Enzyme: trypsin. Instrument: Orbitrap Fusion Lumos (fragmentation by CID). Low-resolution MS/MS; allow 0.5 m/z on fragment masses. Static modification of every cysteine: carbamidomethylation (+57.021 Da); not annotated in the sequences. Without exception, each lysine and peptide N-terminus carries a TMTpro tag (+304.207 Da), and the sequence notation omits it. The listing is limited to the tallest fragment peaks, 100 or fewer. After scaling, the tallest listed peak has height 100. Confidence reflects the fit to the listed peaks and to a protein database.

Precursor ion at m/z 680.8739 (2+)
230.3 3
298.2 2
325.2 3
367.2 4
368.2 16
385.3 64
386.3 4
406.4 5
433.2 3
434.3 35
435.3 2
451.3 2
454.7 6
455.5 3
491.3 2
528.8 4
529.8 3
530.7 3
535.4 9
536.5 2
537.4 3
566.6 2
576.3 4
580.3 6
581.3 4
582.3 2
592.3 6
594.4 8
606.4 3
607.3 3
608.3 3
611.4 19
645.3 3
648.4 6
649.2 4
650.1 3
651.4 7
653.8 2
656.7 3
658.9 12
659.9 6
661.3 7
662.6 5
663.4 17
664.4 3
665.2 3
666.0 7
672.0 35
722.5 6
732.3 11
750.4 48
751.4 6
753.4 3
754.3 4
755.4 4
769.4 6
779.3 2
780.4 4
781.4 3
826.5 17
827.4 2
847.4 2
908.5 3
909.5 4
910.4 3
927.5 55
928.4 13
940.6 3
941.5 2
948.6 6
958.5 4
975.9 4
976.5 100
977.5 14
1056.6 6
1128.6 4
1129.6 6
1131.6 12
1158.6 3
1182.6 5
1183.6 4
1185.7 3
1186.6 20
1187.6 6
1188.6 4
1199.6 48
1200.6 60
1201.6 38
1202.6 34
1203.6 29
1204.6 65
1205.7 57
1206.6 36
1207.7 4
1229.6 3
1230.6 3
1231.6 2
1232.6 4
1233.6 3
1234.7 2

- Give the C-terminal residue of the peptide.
  Arginine, i.e. R.

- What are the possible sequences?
  1. ETGSAPEPIR | secure

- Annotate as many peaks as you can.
  y3-18	367.2
y3-17	368.2
y3	385.3
y3 13C	386.3
b1	434.3
b1 13C	435.3
b2	535.4
b2 13C	536.5
b3	592.3
y5-17	594.4
y5	611.4
a4	651.4
b4-18	661.3
p-18^2	672.0
b5-18	732.3
b5	750.4
y7	769.4
y8	826.5
y8 13C	827.4
b6	847.4
y9-18	909.5
y9	927.5
y9 13C	928.4
a7	948.6
b7-18	958.5
b7	976.5
b7 13C	977.5
a9	1158.6
b9	1186.6
b9 13C	1187.6

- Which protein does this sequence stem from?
  Inositol-trisphosphate 3-kinase B (Itpkb, P42335), residues 345 to 354.

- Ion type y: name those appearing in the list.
  y3, y5, y7, y8 and y9.

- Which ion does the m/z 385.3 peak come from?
  Assignment for m/z 385.3: y3, i.e. the last 3 residues (PIR), charge 1+.

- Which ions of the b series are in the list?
  b1, b2, b3, b5, b6, b7 and b9.